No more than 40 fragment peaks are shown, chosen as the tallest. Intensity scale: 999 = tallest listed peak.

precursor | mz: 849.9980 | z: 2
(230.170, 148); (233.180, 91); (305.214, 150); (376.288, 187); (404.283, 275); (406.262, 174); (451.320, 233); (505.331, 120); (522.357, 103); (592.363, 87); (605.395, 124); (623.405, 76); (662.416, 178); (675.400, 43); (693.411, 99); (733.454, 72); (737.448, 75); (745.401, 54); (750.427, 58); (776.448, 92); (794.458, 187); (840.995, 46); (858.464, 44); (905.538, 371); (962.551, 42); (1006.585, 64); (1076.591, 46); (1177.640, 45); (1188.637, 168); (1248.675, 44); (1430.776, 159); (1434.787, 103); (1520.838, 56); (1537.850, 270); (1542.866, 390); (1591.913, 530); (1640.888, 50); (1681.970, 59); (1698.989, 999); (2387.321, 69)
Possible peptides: {"(tmtpro)-TVSTTPANTAK(tmtpro)": "99%"}
Modifications: a TMTpro tag on the N-terminus and a TMTpro tag on K11
Chemical formula: C61[13C]14H129N15[15N]4O24
Theoretical neutral mass: 1697.9809 Da
Error: +0.3 ppm
Bonds covered: 9 of 10
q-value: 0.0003
Protein match: RalBP1-associated Eps domain-containing protein 1 isoform X1 (REPS1, A0A9F2N6W6)
Location: 686-696
Species: Python bivittatus
Observed mass: 1697.981 Da
Fragment assignments: 1698.99 = parent; 905.54 = y6; 451.32 = y1; 794.46 = b5; 406.26 = b1; 305.21 = tag ion; 605.40 = y3-H2O; 505.33 = b2; 522.36 = y2; 693.41 = b4; 776.45 = b5-H2O; 592.36 = b3; 623.41 = y3; 737.45 = y4; 1006.59 = y7; 1076.59 = b8; 841.00 = parent-H2O^2; 1177.64 = b9; 1248.68 = b10; 675.40 = b4-H2O; 962.55 = b7

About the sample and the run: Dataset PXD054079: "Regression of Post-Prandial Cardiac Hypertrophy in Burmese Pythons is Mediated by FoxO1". Sample from Python bivittatus. The sample: material: heart ventricle tissue; mixed: pooled feeding timepoints (TMT multiplex). Protease: trypsin. Spectrometer: Q Exactive HF-X. Fragments with a clear isotope pattern were recalculated as singly charged ions.